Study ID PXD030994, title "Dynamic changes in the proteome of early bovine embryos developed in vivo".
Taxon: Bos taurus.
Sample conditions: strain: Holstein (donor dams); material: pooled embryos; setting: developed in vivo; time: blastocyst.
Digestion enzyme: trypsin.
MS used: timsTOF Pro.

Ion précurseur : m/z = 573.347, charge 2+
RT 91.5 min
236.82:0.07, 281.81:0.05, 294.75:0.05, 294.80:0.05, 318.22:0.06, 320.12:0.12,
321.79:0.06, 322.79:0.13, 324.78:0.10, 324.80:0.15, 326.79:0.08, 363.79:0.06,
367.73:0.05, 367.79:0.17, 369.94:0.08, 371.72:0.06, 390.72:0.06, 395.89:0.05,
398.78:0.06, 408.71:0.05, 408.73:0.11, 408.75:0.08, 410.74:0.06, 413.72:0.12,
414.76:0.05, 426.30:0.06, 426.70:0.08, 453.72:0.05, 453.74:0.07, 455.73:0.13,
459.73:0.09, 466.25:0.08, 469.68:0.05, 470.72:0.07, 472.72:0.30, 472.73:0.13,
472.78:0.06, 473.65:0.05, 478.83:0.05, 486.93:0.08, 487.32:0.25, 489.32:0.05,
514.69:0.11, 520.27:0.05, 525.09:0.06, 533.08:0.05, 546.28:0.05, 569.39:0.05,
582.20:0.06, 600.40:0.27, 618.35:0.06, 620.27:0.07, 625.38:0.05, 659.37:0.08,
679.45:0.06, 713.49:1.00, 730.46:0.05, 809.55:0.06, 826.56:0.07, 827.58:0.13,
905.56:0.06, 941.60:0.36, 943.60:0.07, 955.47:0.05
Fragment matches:
487.32,y5
600.40,y6
713.49,y7
826.56,y8
941.60,y9
320.12,b3
546.28,b5
659.37,b6
809.55,y8-NH3
Leading candidate: GFDILLGLGIK 99%
Formula: C55H92N12O14; Calculated monoisotopic mass: 1144.6856 Da; Share of listed intensity explained: 35%; Bond coverage: 5 of 10; Source protein: Collagen alpha-1(XXI) chain (COL21A1, E1BHG5); Position in protein: 230-240; Neutral mass: 1144.679 Da; Order not fixed by the main ion series: G1-F2, G7-K11